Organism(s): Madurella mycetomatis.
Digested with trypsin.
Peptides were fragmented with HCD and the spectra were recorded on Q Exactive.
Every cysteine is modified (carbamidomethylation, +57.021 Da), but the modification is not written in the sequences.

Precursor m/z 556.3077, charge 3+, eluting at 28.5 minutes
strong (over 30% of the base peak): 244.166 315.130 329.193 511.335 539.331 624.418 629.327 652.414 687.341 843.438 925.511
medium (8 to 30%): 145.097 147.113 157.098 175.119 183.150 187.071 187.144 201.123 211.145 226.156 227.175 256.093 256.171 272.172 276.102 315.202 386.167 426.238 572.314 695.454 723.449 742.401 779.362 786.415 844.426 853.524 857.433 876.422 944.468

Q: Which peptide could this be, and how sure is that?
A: TARPIIASDLGEQAPK (99%)

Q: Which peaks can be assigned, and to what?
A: 145.097 is a2; 147.113 is y1; 183.150 is int(PI-28); 187.071 is int(GE); 211.145 is int(PI); 226.156 is y2-18; 227.175 is int(II); 244.166 is y2; 315.130 is int(GEQ); 315.202 is y3; 329.193 is b3; 386.167 is int(GEQA); 511.335 is a5; 539.331 is b5; 624.418 is a6; 629.327 is y6; 652.414 is b6; 695.454 is a7; 723.449 is b7; 742.401 is y7; 857.433 is y8; 925.511 is b9; 944.468 is y9

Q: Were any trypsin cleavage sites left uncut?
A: Missed sites: 0.

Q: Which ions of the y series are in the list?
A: y1, y2, y3, y6, y7, y8 and y9.

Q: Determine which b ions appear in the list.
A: b3, b5, b6, b7 and b9.